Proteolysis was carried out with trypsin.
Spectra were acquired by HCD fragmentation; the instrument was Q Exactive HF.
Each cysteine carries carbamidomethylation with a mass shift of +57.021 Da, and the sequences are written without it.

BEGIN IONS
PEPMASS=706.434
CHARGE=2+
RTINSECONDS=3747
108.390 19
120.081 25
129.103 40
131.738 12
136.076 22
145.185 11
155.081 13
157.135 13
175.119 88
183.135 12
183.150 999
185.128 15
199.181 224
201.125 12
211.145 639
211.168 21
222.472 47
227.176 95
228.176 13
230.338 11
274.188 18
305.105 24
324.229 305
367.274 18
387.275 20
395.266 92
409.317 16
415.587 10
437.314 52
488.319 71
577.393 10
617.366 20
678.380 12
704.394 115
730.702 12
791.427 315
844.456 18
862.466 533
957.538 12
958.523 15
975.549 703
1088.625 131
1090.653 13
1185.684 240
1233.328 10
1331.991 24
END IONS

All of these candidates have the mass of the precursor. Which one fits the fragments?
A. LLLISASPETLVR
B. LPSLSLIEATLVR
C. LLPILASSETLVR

C, i.e. LLPILASSETLVR.

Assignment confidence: secure
Fragment matches: {"157.135": "internal-LA-CO", "175.119": "y1", "183.150": "internal-LP-CO", "185.128": "internal-LA", "199.181": "a2", "211.145": "internal-LP", "227.176": "b2", "274.188": "y2", "324.229": "b3", "387.275": "y3", "395.266": "internal-PILA", "409.317": "a4", "437.314": "b4", "488.319": "y4", "617.366": "y5", "704.394": "y6", "791.427": "y7", "844.456": "y8-H2O", "862.466": "y8", "957.538": "y9-H2O", "958.523": "y9-NH3", "975.549": "y9", "1088.625": "y10", "1185.684": "y11"}